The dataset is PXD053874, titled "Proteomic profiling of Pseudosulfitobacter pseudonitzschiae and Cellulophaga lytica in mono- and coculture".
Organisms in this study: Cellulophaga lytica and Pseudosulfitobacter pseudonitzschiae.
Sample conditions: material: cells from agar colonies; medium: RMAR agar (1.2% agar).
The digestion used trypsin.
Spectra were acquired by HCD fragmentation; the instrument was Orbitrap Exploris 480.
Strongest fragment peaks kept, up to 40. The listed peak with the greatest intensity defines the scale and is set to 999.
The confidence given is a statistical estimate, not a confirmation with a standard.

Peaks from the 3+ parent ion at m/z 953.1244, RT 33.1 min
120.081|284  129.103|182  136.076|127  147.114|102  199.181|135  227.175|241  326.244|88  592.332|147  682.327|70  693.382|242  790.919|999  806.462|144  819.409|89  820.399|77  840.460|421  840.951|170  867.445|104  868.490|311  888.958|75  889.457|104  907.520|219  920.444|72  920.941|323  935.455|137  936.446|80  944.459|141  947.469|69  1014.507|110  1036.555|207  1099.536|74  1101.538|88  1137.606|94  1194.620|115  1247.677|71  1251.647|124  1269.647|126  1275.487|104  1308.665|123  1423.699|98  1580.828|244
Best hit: YTFKNVNFSFDADGGGTETLTTSGTVK
Confidence: 99%
Modifications: none | Formula: C126H189N31O45 | Precursor mass error: +2.1 ppm | Cleavages seen: 15 of 26 | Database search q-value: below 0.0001 | Source protein: DUF3575 domain-containing protein (Celly_0556, F0RAJ8) | Protein positions: 141-167 | Taxon: Cellulophaga lytica | Order not shown by the fragments: Y1-N7, F10-D11, T22-V26
Fragment matches: 120.08 -> F immonium; 693.38 -> y7; 907.52 -> y9; 1036.56 -> y10; 129.10 -> y1-H2O; 592.33 -> y6; 806.46 -> y8; 136.08 -> Y immonium; 1251.65 -> y13; 1308.67 -> y14; 1194.62 -> y12; 1014.51 -> b8; 867.45 -> b7; 147.11 -> y1; 1423.70 -> y15; 1137.61 -> y11; 1101.54 -> b9; 682.33 -> b11++